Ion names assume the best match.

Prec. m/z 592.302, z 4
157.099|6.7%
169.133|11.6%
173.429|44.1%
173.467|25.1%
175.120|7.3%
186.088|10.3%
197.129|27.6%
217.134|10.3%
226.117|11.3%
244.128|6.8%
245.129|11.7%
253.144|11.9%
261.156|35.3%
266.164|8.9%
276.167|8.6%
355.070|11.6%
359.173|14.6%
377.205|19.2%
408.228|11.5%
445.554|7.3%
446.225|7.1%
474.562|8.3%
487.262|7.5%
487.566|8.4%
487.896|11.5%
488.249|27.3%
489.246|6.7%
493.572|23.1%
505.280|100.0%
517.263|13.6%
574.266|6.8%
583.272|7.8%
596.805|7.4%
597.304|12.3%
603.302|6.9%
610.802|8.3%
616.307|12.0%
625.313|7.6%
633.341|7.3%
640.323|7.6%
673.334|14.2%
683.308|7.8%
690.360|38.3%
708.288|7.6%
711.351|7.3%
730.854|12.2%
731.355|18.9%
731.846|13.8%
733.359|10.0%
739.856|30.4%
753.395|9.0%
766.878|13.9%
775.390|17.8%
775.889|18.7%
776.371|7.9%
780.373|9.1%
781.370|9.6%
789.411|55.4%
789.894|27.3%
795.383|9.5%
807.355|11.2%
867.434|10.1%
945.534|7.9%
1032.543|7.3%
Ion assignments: 261.156 (y2), 408.228 (y3), 505.280 (y4), 253.144 (y4(2+)), 633.341 (y5), 690.360 (y6), 945.534 (y9), 1032.543 (y10), 610.802 (b10(2+)), 445.554 (b11(3+)), 711.351 (b12(2+)), 474.562 (b12(3+)), 739.856 (b13(2+)), 493.572 (b13(3+)), 867.434 (b16(2+)), 244.128 (y2-17), 488.249 (y4-17), 616.307 (y5-17), 673.334 (y6-17), 730.854 (b13-18(2+)), 731.355 (b13-17(2+)), 780.373 (b14-18(2+)), 157.099 (internal-GV), 186.088 (internal-GQ), 217.134 (internal-PF-28), 245.129 (internal-PF), 266.164 (internal-HK), 359.173 (internal-PFN)
Best hit: [Acetyl]-LGYQHKWAGHNSGVVGQPFNK
Match probability: 85%
Modifications: acetylation on the N-terminus
Molecular formula: C108H156N32O29
Backbone bonds with an ion: 9 of 20
From protein: Major outer membrane protein (HMPREF0397_1003, D5RCR8)
Protein positions: 194-214
Precursor neutral mass: 2365.179 Da
Stretches of unproven order: L1-H10, N20-K21

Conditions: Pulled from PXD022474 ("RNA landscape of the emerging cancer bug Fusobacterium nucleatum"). The sample derives from Fusobacterium nucleatum subsp. nucleatum ATCC 23726. The proteins had been digested by trypsin. Mass spectrometer: Orbitrap Fusion. Fragmentation method: HCD.